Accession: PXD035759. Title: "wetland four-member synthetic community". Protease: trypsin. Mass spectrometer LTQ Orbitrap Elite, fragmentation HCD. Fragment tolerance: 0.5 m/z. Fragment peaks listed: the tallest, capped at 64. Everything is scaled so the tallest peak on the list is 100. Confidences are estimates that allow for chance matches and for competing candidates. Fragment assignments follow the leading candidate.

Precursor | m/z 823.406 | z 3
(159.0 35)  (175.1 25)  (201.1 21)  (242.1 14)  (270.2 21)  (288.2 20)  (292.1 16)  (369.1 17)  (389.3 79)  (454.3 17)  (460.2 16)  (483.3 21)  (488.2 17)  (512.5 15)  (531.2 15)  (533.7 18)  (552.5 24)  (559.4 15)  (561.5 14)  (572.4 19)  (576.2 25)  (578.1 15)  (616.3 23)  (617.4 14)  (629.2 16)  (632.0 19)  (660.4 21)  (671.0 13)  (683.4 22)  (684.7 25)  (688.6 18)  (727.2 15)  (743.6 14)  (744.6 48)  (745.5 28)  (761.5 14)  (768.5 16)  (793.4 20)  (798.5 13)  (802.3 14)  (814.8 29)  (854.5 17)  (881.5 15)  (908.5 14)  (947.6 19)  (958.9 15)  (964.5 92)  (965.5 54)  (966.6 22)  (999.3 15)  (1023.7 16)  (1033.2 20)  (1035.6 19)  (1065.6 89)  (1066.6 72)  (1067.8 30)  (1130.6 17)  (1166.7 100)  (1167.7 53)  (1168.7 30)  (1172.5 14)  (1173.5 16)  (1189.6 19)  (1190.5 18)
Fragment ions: 175.1: y1+, 288.2: y2+, 389.3: y3+, 616.3: y5+, 744.6: y6+, 454.3: y7++, 964.5: y8+, 1065.6: y9+, 1166.7: y10+, 201.1: b2+, 488.2: b4+, 559.4: b5+, 660.4: b6+, 1189.6: b11+, 270.2: y2-H2O+, 947.6: y8-NH3+, 369.1: b3-H2O+, 159.0: imm(W), 745.5: y6+ isotope, 965.5: y8+ isotope, 1066.6: y9+ isotope, 1167.7: y10+ isotope
Rank 1: VTWTATDENGNITTGYQNITIR - confident
PTMs: none | Chemical formula: C106H166N30O38 | Theoretical neutral mass: 2467.1979 Da | Matched intensity: 54% | Backbone bonds with an ion: 14 of 21 | Protein match: Type 3a cellulose-binding domain protein (Ccel_1491, B8I218) | Protein positions: 2017-2038 | Neutral mass: 2467.196 Da | Residues the ladder does not order: V1-T2, W3-T4, D7-N11, N18-I19